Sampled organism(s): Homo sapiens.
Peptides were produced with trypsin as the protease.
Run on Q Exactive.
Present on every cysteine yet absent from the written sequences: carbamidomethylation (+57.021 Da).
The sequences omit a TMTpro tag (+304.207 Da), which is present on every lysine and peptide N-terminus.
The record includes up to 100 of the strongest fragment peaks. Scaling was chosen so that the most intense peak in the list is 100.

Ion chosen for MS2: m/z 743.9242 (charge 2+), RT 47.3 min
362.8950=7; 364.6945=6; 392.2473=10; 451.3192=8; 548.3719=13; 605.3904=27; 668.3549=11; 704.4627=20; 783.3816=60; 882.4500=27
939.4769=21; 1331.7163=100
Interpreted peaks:
y1 +K: 451.3192
y2 +P: 548.3719
y3 +G: 605.3904
y4 +V: 704.4627
b1 +S: 392.2473
b3 +FE: 668.3549
b4 +D: 783.3816
b5 +V: 882.4500
b6 +G: 939.4769
Peptide call: SFEDVGPK
Confidence: almost certain
Chemical formula: C55[13C]14H109N11[15N]4O20; Share of listed intensity explained: 64%; Taxon: Homo sapiens; Observed mass: 1485.834 Da